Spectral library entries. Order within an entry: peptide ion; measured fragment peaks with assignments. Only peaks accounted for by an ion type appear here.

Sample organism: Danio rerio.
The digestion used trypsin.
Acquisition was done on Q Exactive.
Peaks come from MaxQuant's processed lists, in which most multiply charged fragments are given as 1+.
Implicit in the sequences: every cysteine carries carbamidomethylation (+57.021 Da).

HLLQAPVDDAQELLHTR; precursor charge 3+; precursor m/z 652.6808
```
101.071 | 174 (imm(Q))
110.072 | 783 (imm(H))
175.119 | 320 (y1)
207.114 | 204 (y3++)
223.155 | 445 (a2)
242.150 | 178 (internal LQ)
251.150 | 770 (b2)
276.166 | 215 (y2)
346.224 | 214 (b3-H2O)
413.226 | 383 (y3)
427.182 | 230 (internal PVDD)
492.291 | 222 (b4)
526.309 | 315 (y4)
563.330 | 999 (b5)
639.392 | 375 (y5)
660.381 | 166 (b6)
768.437 | 411 (y6)
896.491 | 316 (y7)
989.503 | 165 (b9)
1082.552 | 157 (y9)
1197.592 | 163 (y10)
1393.704 | 422 (y12)
1464.743 | 203 (y13)
```
ID confidence: 99%